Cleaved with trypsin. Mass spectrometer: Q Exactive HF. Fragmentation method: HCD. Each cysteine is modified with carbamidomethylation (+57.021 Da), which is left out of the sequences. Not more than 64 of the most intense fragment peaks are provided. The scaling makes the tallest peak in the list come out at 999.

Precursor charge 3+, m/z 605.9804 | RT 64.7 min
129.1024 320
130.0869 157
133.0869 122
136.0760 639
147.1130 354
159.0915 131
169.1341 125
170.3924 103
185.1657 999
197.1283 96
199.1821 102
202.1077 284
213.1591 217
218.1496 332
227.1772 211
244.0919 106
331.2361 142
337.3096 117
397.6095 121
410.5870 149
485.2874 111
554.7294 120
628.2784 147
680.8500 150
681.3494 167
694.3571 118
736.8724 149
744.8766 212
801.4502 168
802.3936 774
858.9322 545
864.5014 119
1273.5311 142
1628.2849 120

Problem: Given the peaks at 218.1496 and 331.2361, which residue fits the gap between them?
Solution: That is a gap of 113.0865, so it matches leucine or isoleucine (L/I) (residue mass 113.0841).

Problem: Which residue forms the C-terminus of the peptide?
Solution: Lysine, i.e. K.

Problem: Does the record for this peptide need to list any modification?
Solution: No, none to report.

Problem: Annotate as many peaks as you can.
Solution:
y1 +K	147.1130
y2 +A	218.1496
y3 +L	331.2361
y11++	680.8500
y12++ +Q	744.8766
y13++ +D	802.3936
y14++ +L	858.9322
b2 +VL	213.1591
y1-H2O	129.1024
y1-NH3	130.0869
a2	185.1657
DQ internal	244.0919
immonium Y	136.0760
y11++ isotope	681.3494

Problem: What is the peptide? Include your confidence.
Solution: VLDQYEREGFTFLAK [99%]

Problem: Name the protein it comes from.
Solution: Ubiquitin-like modifier-activating enzyme ATG7 (Atg7, Q9D906), residues 648 to 662.

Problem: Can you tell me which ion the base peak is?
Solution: At m/z 185.1657: a2, corresponding to the first 2 residues (VL), charge 1+, minus CO.